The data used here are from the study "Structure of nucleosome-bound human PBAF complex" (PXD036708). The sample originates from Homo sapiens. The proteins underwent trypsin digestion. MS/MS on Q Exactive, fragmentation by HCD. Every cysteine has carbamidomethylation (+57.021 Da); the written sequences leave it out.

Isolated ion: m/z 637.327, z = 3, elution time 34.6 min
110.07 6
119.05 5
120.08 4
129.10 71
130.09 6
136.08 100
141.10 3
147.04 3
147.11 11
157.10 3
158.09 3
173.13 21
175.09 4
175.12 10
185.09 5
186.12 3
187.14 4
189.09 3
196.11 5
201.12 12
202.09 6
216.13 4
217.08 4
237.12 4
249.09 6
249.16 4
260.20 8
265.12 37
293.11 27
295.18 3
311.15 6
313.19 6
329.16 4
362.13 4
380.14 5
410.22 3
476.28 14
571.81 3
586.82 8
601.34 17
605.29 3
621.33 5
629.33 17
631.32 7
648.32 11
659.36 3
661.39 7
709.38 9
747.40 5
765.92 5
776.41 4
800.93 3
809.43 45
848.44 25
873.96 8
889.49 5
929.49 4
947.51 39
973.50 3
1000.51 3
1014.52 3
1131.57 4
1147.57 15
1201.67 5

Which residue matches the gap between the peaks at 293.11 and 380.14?
The observed gap, 87.03, agrees with the residue mass of serine (S), 87.03.

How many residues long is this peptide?
Residue count: 17.

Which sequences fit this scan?
YESLTDPSKLDSGKELK (prob. 0.99)

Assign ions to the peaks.
136.08 is imm(Y), 129.10 is y(1)-18, 809.43 is y(15)^2, 265.12 is a(2), 293.11 is b(2), 173.13 is int. SL-28, 601.34 is y(11)^2, 201.12 is int. SL, 147.11 is y(1), 873.96 is y(16)^2, 260.20 is y(2), 631.32 is p-18^3, 661.39 is y(6), 130.09 is y(1)-17, 889.49 is y(8), 765.92 is y(14)^2, 1201.67 is y(11), 185.09 is int. PS, 380.14 is b(3), 776.41 is y(7), 216.13 is int. SK, 217.08 is int. ES, 157.10 is int. PS-28, 186.12 is int. GK, 189.09 is int. ES-28, 800.93 is y(15)-17^2

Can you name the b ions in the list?
b2 and b3.

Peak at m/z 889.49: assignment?
The signal at m/z 889.49 corresponds to y(8), namely the last 8 residues (LDSGKELK), charge 1+.

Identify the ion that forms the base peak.
Ion: imm(Y). m/z: 136.08. Corresponds to the immonium ion of tyrosine.